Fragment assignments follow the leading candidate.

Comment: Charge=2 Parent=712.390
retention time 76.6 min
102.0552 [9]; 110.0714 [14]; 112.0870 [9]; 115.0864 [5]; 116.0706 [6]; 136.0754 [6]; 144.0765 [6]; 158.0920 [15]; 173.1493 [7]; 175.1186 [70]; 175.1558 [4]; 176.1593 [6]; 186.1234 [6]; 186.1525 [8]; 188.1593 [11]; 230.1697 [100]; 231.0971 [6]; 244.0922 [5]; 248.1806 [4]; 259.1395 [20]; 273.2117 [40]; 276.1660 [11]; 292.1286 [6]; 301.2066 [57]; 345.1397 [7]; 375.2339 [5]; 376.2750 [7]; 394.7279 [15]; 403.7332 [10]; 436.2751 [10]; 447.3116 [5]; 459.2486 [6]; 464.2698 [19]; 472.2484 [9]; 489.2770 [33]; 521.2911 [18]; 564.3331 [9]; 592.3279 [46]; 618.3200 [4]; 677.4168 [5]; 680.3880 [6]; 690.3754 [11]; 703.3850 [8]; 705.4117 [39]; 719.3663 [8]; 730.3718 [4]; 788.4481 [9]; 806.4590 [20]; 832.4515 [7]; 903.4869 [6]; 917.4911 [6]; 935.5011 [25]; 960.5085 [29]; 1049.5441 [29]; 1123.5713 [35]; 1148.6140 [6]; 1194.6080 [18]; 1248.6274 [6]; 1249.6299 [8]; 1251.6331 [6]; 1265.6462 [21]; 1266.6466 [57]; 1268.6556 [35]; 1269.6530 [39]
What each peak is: {"175.1186": "y1", "276.1660": "y2", "375.2339": "y3", "489.2770": "y4", "618.3200": "y5", "719.3663": "y6", "832.4515": "y7", "903.4869": "y8", "960.5085": "y9", "1123.5713": "y10", "301.2066": "b1", "464.2698": "b2", "521.2911": "b3", "592.3279": "b4", "705.4117": "b5", "806.4590": "b6", "935.5011": "b7", "1049.5441": "b8", "1148.6140": "b9", "158.0920": "y1-NH3", "259.1395": "y2-NH3", "472.2484": "y4-NH3", "788.4481": "b6-H2O", "917.4911": "b7-H2O", "273.2117": "a1", "436.2751": "a2", "564.3331": "a4", "677.4168": "a5", "703.3850": "precursor-H2O++", "231.0971": "TE internal", "244.0922": "EN internal", "292.1286": "YGA internal", "345.1397": "TEN internal", "102.0552": "E immonium", "112.0870": "R-NH3 immonium", "136.0754": "Y immonium", "230.1697": "tag ion"}
Top hit: [TMT6plex]-AYGALTENVTR (prob. 99%)
Chemical formula: C59[13C]4H103N16[15N]O20; Intensity explained: 69%; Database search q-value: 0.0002; Protein match: Mitogen-activated protein kinase kinase kinase 2 (Map3k2, Q61083); Location: 451-461; Measured neutral mass: 1422.765 Da

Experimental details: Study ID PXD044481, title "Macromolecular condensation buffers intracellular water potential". The sample derives from Mus musculus. Sample conditions: material: primary lung fibroblasts; tmt channels: control, hypoosmotic, hyperosmotic, low temperature, high temperature (duplicates) mixed in one run. The proteins underwent trypsin digestion. Data were collected with HCD fragmentation on Q Exactive.